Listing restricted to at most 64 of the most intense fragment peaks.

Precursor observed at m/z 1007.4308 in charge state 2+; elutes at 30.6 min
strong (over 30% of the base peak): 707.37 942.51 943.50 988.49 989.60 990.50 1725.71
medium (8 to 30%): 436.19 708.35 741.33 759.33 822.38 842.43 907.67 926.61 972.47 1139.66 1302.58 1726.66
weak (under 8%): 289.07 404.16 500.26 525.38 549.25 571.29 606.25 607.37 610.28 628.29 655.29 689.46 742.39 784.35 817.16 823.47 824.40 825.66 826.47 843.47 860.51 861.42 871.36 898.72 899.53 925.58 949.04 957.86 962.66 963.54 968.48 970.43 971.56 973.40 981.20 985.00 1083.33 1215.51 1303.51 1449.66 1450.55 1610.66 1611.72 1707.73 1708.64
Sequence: VTYSNFSNETSENHN[Deamidated]NR
Conf.: 85%
Modified residues: deamidation on N15
Formula: C82H120N26O34
Matched intensity: 21%
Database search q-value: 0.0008
Organism: Butyrivibrio fibrisolvens
Neutral mass: 2012.847 Da
Fragment assignments:
  289.07 y2
  404.16 y3
  655.29 y5
  784.35 y6
  871.36 y7
  907.67 y15++
  957.86 y16++
  972.47 y8
  973.40 y8 M+1
  1083.33 y9-H2O
  1215.51 y10
  1302.58 y11
  1303.51 y11 M+1
  1449.66 y12
  1450.55 y12 M+1
  1610.66 b14
  1611.72 b14 M+1
  1707.73 b15-H2O
  1708.64 b15-NH3
  1725.71 b15
  1726.66 b15 M+1

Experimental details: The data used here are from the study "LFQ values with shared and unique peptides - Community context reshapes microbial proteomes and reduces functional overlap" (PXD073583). Sample conditions: medium: YCFA medium. The protein sample was treated with trypsin for digestion. The data were collected using CID fragmentation. MS2 resolution: low (0.5 m/z tolerance).